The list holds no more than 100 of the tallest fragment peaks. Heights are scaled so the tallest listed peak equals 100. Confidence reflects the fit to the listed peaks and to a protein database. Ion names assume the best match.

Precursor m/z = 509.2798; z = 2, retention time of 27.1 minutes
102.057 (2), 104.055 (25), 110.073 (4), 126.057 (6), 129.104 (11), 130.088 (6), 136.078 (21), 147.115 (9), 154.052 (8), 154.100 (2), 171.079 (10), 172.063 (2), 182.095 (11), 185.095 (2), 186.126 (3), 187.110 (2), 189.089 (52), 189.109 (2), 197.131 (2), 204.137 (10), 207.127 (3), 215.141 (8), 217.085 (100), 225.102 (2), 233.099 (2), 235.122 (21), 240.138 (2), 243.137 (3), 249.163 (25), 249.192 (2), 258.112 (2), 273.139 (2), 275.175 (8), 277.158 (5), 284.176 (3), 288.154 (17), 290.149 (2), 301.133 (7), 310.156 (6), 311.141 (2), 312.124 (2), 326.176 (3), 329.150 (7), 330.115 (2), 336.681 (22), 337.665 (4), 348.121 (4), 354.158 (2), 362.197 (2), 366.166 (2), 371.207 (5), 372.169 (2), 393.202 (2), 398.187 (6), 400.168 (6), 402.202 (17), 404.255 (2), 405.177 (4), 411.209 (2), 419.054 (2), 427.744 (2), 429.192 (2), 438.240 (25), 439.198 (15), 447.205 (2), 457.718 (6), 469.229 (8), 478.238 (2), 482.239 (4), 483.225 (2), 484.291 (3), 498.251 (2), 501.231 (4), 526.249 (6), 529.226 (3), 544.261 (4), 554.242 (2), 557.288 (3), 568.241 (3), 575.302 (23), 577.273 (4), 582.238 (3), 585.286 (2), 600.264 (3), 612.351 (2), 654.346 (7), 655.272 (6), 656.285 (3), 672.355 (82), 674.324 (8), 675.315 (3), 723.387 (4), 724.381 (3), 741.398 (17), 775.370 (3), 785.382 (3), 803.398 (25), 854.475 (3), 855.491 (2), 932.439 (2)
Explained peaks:
y1 +K	147.115
y2 +H	284.176
y3 +S	371.207
y4 +I	484.291
y5 +Q	612.351
y6 +E	741.398
y7 +I	854.475
y7^2	427.744
b2 +YI	277.158
y1-18	129.104
y1-17	130.088
y6-18	723.387
y6-17	724.381
y6-18^2	362.197
a2	249.163
Imm-E	102.057
Imm-H	110.073
Imm-Y	136.078
Shortlist:
#1 YIEQISHK 90%
Molecular formula: C46H72N12O14
Error: +15.7 ppm
Explained intensity: 16%
Backbone bonds with an ion: 7 of 7
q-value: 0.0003
Species: Carnobacterium divergens
Stretches of unproven order: none
Probably co-isolated: SEMPHYAGK [z=2] - y2 204.137, b2 217.085, y3 275.175, y4 438.240, y5 575.302, b5 582.238, y6 672.355, y7 803.398, y8 932.439

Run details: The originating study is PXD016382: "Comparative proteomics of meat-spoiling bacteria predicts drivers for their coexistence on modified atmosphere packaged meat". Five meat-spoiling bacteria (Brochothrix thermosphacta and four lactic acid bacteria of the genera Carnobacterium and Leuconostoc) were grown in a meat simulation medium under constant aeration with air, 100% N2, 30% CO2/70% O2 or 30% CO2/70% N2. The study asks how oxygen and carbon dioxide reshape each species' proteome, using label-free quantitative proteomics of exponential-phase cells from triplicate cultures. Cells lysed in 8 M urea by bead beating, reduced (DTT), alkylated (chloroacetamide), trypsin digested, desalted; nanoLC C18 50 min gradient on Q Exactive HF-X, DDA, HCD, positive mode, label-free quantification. Conditions of this sample: material: bacterial cells; medium: meat simulation medium; time: exponential growth phase. Cleaved with trypsin. Mass spectrometer Q Exactive HF-X, fragmentation HCD.